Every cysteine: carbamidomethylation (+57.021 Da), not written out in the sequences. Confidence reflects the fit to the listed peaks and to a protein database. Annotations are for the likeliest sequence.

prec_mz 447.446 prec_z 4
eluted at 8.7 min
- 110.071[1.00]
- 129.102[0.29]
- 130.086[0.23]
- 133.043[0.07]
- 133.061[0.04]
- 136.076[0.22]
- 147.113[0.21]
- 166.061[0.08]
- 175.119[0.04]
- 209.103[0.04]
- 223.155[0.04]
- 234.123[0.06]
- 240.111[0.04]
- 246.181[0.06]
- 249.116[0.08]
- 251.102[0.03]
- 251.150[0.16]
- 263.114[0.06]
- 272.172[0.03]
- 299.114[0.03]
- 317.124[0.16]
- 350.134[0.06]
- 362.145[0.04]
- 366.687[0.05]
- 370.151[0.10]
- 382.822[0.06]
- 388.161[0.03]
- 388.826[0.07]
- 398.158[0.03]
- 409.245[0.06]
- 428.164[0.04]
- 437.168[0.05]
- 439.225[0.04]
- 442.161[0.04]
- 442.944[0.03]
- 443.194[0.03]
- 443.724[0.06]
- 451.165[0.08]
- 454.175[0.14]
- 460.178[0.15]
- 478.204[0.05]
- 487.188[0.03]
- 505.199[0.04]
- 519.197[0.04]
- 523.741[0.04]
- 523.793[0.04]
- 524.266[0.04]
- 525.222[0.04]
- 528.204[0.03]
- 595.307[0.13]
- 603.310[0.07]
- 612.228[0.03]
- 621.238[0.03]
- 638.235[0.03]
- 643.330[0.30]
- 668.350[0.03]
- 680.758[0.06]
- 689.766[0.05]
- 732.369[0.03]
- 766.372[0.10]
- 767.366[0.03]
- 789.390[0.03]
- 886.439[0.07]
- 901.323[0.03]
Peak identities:
y1 +K 147.113
y2 +V 246.181
y3 +Y 409.245
y4 +D 524.266
y5 +A 595.307
y6 +H 732.369
y6++ 366.687
y7 +G 789.390
y8 +P 886.439
y8++ 443.724
y9++ +C 523.741
b2 +H[+15.9949]Y 317.124
b3 +A 388.161
b4 +H 525.222
b4++ 263.114
b7 +TDC 901.323
b7++ 451.165
b9++ +PG 528.204
b10+++ +H 398.158
b12++ +AD 689.766
b12+++ 460.178
y1-H2O 129.102
y1-NH3 130.086
b2-H2O 299.114
b3-H2O 370.151
b6-H2O++ 362.145
b7-H2O++ 442.161
b9-H2O++ 519.197
b12-H2O++ 680.758
p-H2O++++ 442.944
p-NH3++++ 443.194
internal-AH 209.103
internal-ADY 350.134
internal-PGHAD 478.204
immonium H 110.071
immonium C(cam) 133.043
immonium Y 136.076
Peptide: H[+15.9949]YAHTDCPGHADYVK
Estimated probability: 0.75
Other candidates: none in contention
Observed mass: 1785.755 Da

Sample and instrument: The sample material stems from Homo sapiens. The digestion used trypsin. Instrument: Q Exactive; fragmentation: HCD.